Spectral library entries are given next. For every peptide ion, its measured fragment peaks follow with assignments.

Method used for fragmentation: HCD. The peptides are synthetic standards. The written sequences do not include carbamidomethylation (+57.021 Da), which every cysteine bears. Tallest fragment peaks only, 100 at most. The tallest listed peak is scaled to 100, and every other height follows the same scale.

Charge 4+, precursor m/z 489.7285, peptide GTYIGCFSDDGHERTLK
110.071 [18] imm H
113.071 [7]
115.086 [4]
116.016 [6]
119.049 [3]
120.081 [77] imm F
129.066 [6]
129.102 [66] y1-H2O
130.086 [17] y1-NH3
131.081 [13] a2
133.043 [12] imm C(cam)
136.076 [100] imm Y
141.066 [4] b2-H2O
141.103 [7]
143.118 [4] int(IG-CO)
147.113 [23] y1
155.081 [4]
157.061 [3]
157.134 [4]
159.076 [10] b2
159.092 [4]
169.097 [5]
169.133 [5]
171.113 [4] int(IG)
173.092 [3]
173.128 [6]
175.072 [3] int(SD-CO)
175.119 [14]
183.113 [3]
183.149 [7]
185.091 [3]
187.144 [3] int(TL-CO)
190.065 [3] int(GC-CO)
195.088 [4] int(GH)
197.128 [4] int(TL-H2O)
199.107 [3]
199.181 [4]
201.032 [6]
201.123 [5]
203.066 [5] int(SD)
207.112 [6] int(FS-CO)
211.144 [4]
215.138 [5] int(TL)
216.097 [3]
218.060 [12] int(GC)
226.118 [3]
226.156 [5]
228.134 [3]
233.128 [7]
235.108 [3] int(FS)
237.124 [5]
240.134 [4]
249.160 [30] int(YI-CO)
258.145 [3]
260.197 [5] y2
261.123 [5]
275.207 [4]
276.134 [3]
277.153 [5] int(YI)
280.109 [7]
284.140 [3]
304.129 [17] b3-H2O
322.140 [5] b3
331.140 [3]
377.737 [7]
392.228 [4] y6^2
407.227 [4]
420.737 [14] y7^2
449.685 [3]
469.251 [3] y8-H2O^2
478.253 [11] y8^2
499.263 [6]
510.787 [4]
517.345 [6] y4
526.760 [3] y9-H2O^2
535.764 [8] y9^2
570.279 [3] y10-H2O^2
570.778 [4] y10-H2O^2+i
579.280 [22] y10^2
595.811 [3]
596.829 [5]
629.362 [3] y5-NH3
643.814 [4] y11-H2O^2
646.395 [11] y5
652.358 [3]
652.816 [10] y11^2
661.355 [6]
666.357 [3]
670.896 [4]
712.378 [4]
732.329 [16]
737.444 [3]
754.468 [4]
757.351 [9]
761.343 [5] y13^2
783.449 [4] y6
840.468 [15] y7
955.497 [6] y8
1070.525 [5] y9
1157.557 [5] y10
Confidence in the match: 99%